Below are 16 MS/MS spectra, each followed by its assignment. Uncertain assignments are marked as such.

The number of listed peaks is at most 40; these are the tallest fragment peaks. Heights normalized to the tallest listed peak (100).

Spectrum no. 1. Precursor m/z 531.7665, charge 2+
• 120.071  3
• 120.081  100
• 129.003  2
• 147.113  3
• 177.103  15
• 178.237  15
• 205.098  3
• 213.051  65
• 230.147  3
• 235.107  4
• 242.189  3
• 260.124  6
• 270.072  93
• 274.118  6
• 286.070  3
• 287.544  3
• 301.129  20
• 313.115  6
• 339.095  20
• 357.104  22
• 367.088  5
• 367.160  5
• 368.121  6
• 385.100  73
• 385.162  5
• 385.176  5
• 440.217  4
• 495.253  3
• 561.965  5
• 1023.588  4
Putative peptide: no confident match

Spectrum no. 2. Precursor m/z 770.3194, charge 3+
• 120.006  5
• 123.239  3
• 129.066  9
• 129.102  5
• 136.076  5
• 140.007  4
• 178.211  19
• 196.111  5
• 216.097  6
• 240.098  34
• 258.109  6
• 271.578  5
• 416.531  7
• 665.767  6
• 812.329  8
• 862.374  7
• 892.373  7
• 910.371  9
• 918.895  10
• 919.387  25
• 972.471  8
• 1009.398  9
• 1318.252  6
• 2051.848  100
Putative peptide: QEPEQSDSSSC(cam)EGPPKC(cam)VC(cam)K 60%
What each peak is:
- 2051.848: y18
- 258.109: b2
- 129.102: y1-H2O
- 240.098: b2-H2O
- 216.097: internal QS

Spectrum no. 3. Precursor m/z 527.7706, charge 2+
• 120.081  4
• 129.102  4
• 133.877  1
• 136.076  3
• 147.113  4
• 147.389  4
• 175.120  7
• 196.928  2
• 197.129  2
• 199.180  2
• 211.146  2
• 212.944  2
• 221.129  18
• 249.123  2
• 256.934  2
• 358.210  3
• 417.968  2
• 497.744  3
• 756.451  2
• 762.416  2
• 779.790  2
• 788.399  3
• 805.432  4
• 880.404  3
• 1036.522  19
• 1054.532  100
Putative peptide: none found

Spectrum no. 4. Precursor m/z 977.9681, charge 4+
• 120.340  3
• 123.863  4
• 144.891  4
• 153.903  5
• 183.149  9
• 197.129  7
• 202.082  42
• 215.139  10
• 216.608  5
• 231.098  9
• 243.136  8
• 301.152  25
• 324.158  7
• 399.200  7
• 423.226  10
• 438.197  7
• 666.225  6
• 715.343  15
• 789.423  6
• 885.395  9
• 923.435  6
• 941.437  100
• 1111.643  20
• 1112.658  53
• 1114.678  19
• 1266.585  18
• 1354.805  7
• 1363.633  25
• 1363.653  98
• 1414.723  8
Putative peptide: SNVATEITSQTELSSLPIETSDQNPPEVPENTTHDK 60%
What each peak is:
- 399.200: y3
- 715.343: y6
- 941.437: y8
- 1363.653: y12
- 202.082: b2
- 301.152: b3
- 197.129: internal VP
- 215.139: internal IT
- 231.098: internal TE
- 243.136: internal EI
- 324.158: internal PPE
- 423.226: internal PPEV
- 438.197: internal NPPE

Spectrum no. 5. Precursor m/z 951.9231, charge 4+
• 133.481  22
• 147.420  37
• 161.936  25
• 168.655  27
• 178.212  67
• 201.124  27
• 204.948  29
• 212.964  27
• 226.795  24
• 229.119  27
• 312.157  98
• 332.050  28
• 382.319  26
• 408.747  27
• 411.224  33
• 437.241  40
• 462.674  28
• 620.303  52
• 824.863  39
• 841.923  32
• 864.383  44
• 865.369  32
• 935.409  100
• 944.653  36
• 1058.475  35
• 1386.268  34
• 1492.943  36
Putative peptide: not identified

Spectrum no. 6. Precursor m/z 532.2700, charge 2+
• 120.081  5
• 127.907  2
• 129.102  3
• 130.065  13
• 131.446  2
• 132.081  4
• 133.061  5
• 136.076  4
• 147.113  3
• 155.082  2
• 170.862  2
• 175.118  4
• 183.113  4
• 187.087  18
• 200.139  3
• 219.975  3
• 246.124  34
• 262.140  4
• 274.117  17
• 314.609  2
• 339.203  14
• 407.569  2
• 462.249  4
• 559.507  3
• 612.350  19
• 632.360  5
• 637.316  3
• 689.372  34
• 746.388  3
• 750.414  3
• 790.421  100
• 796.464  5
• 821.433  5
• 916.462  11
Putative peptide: SWTGVATWR 85%
What each peak is:
- 175.118: y1
- 462.249: y3
- 632.360: y5
- 689.372: y6
- 790.421: y7
- 274.117: b2
- 246.124: a2

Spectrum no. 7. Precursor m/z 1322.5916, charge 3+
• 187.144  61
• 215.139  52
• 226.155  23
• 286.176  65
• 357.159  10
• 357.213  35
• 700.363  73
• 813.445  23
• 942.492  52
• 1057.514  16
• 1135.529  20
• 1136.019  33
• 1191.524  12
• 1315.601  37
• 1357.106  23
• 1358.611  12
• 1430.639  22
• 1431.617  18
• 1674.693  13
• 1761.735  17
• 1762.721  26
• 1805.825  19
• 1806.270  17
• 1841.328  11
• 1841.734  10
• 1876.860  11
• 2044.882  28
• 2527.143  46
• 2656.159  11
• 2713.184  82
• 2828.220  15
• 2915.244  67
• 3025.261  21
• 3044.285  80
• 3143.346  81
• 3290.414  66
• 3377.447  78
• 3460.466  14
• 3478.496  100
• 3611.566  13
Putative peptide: TLAAMTSFVESDGEGAEPKPSVSEDDEEDELPARDEL 99%
What each peak is:
- 700.363: y6
- 813.445: y7
- 942.492: y8
- 1057.514: y9
- 1315.601: y11
- 1430.639: y12
- 1674.693: y14
- 1761.735: y15
- 2044.882: y18
- 1135.529: y20^2
- 2527.143: y23
- 2656.159: y24
- 2713.184: y25
- 1357.106: y25^2
- 2828.220: y26
- 2915.244: y27
- 3044.285: y28
- 3143.346: y29
- 3290.414: y30
- 3377.447: y31
- 3478.496: y32
- 215.139: b2
- 286.176: b3
- 357.213: b4
- 1191.524: y21-NH3^2
- 3460.466: y32-H2O
- 187.144: a2
- 226.155: internal PK

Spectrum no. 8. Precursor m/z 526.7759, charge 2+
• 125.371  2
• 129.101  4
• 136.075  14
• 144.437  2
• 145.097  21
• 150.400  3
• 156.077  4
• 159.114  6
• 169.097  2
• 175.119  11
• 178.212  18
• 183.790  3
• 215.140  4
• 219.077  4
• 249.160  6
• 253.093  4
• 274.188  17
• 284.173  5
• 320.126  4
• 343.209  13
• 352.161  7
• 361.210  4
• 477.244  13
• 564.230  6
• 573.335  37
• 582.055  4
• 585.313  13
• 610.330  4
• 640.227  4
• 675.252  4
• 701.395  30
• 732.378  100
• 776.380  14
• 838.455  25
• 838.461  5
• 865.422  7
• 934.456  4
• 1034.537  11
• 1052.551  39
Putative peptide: unassigned

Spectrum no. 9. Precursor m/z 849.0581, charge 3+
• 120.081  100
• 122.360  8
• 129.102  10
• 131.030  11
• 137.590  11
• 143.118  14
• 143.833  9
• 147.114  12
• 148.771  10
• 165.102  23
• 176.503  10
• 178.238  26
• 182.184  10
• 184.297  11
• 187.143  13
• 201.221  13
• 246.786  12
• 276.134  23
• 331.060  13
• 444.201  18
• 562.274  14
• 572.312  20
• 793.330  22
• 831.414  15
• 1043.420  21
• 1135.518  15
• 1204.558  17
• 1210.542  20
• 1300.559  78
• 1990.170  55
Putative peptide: unidentified

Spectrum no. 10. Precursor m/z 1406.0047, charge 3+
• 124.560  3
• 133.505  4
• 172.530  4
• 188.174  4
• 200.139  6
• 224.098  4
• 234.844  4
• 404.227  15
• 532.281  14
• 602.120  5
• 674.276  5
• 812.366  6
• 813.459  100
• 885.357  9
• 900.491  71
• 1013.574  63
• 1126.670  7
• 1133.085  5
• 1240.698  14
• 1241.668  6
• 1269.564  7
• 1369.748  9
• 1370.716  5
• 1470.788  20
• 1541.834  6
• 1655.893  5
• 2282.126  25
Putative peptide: NIPLEDGEEDSFSIVM(ox)AAPTAGGDQNATENILSPALQTQR 90%
What each peak is:
- 404.227: y3
- 532.281: y4
- 813.459: y7
- 900.491: y8
- 1013.574: y9
- 1126.670: y10
- 1240.698: y11
- 1369.748: y12
- 1470.788: y13
- 1541.834: y14
- 1655.893: y15
- 2282.126: y22
- 200.139: a2

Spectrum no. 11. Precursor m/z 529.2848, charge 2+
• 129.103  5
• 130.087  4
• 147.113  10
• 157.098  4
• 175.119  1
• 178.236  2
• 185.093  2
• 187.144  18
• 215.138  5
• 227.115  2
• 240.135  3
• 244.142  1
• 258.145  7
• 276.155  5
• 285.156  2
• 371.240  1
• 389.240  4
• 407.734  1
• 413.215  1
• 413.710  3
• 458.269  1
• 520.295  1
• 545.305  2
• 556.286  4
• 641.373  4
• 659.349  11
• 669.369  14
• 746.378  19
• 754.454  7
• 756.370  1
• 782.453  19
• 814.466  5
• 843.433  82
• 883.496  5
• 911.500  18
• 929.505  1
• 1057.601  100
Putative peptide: TLPSNSSPVR 99%
What each peak is:
- 175.119: y1
- 371.240: y3
- 458.269: y4
- 545.305: y5
- 659.349: y6
- 746.378: y7
- 843.433: y8
- 215.138: b2
- 413.215: y8-H2O^2
- 413.710: y8-NH3^2
- 187.144: a2

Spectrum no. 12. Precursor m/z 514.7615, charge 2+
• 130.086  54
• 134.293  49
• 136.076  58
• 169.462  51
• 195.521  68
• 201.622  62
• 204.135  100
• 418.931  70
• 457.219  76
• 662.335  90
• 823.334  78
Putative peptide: RVYDQYGK 55%
What each peak is:
- 204.135: y2
- 662.335: b5
- 130.086: y1-NH3
- 136.076: imm Y

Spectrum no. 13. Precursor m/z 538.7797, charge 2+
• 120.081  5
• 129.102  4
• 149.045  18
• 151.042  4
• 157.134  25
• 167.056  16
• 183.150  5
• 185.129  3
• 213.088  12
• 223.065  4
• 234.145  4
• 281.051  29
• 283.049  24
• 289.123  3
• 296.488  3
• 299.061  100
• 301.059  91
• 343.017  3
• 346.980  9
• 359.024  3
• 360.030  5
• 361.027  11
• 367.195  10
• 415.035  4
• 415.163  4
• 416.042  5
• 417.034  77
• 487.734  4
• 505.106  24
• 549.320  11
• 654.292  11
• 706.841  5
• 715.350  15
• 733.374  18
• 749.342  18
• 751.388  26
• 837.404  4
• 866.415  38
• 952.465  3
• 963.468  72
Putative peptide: not identified

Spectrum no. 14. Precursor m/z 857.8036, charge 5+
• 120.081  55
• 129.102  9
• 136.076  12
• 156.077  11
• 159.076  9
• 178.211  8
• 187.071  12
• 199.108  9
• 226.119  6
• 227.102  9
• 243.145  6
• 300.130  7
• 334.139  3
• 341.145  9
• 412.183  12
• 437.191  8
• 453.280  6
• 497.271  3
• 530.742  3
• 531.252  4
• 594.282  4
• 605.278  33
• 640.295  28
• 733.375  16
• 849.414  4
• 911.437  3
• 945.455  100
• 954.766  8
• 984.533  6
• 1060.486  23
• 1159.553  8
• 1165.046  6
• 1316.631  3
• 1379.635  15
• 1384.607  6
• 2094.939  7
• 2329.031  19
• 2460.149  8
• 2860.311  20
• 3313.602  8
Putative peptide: DAFPENALDPINKPTFWPHTEDEQLGYVDPDKPAHSGH 90%
What each peak is:
- 156.077: y1
- 300.130: y3
- 437.191: y4
- 605.278: y6
- 733.375: y7
- 945.455: y9
- 1060.486: y10
- 530.742: y10^2
- 1159.553: y11
- 1379.635: y13
- 2094.939: y19
- 2329.031: y21
- 2860.311: y25
- 187.071: b2
- 334.139: b3
- 159.076: a2
- 199.108: internal PT
- 227.102: internal PE
- 243.145: internal NK
- 341.145: internal PEN
- 412.183: internal PENA
- 453.280: internal PINK
- 640.295: internal PENALD
- 120.081: imm F
- 136.076: imm Y

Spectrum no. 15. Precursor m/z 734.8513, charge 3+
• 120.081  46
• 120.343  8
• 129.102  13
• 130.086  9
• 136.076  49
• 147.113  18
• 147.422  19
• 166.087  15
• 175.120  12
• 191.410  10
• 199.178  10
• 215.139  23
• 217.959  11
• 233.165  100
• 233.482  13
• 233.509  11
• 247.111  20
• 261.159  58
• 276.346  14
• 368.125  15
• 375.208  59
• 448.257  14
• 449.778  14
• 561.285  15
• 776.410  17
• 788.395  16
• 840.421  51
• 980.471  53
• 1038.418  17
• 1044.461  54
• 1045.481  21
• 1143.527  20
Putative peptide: no peptide assigned

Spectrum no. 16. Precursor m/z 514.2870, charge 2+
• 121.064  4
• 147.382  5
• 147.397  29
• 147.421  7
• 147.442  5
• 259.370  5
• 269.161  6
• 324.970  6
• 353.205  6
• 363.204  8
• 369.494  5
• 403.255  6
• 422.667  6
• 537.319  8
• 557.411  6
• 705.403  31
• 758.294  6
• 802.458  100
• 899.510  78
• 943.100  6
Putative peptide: GAPPPAPPPAR 85%
What each peak is:
- 537.319: y5
- 269.161: y5^2
- 705.403: y7
- 353.205: y7^2
- 802.458: y8
- 899.510: y9
- 363.204: internal APPP

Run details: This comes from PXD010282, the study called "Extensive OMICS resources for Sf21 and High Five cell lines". Species listed for the study: Spodoptera frugiperda and Trichoplusia ni. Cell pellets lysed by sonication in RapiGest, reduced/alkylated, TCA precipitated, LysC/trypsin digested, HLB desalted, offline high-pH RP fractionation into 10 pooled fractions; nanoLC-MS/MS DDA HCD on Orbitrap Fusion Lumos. Digestion: trypsin. The software merged each recognised isotope cluster into one peak at charge 1.